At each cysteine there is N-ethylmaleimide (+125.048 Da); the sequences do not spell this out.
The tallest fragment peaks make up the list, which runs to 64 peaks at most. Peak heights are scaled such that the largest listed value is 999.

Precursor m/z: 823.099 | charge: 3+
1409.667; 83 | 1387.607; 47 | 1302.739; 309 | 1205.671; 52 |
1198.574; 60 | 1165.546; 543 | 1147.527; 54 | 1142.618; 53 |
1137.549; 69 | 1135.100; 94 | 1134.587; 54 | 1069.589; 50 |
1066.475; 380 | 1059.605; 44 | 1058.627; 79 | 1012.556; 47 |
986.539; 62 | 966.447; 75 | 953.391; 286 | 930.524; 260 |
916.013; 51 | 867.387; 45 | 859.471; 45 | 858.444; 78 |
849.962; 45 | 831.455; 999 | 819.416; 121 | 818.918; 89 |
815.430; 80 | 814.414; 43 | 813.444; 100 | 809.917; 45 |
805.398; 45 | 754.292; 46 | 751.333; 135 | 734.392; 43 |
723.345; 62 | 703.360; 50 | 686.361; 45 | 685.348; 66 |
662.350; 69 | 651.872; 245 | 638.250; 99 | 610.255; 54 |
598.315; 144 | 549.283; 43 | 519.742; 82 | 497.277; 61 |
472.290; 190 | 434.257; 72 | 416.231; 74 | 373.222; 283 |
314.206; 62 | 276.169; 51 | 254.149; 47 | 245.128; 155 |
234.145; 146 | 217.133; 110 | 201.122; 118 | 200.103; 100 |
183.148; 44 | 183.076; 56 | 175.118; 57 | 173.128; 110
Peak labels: 234.145: y2 +SK, 434.257: y4 +TV, 549.283: y5 +D, 831.455: y8 +PGK, 416.231: y8^2+, 930.524: y9 +V, 1058.627: y10 +K, 1302.739: y12 +PF, 651.872: y12^2+, 1012.556: y19^2+, 1134.587: y21^2+ +DE, 200.103: b2 +AQ, 638.250: b6, 751.333: b7 +L, 953.391: b9 +SD, 1066.475: b10 +I, 1165.546: b11 +V, 1409.667: b13 +PF, 818.918: b15^2+ +KV, 813.444: y8-H2O, 183.076: b2-NH3, 1147.527: b11-H2O, 809.917: b15-H2O^2+, 858.444: b16-H2O^2+, 610.255: a6, 1137.549: a11, 173.128: int LS-CO, 201.122: int LS, 217.133: int PF-CO, 245.128: int PF, 254.149: int VPG, 276.169: int FK, 373.222: int PFK, 472.290: int VPFK, 598.315: int PGKDTV, 819.416: b15^2+ iso1
Suggested sequence: AQDEGHLSDIVPFKVPGKDTVSK (99%)
Elemental formula: C109H175N29O36 | Explained intensity: 79% | Bonds covered: 13 of 22 | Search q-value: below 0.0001 | Taxon: Rattus norvegicus | Precursor neutral mass: 2466.275 Da

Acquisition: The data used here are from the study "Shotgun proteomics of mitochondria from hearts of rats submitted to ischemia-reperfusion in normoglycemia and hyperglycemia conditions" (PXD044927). This sample is of Rattus norvegicus origin. The sample: material: cardiac mitochondria; treatment: ex vivo ischemia-reperfusion; medium: hyperglycemic Krebs-Henseleit buffer. The proteins had been digested by trypsin. The measurements were made on Q Exactive HF.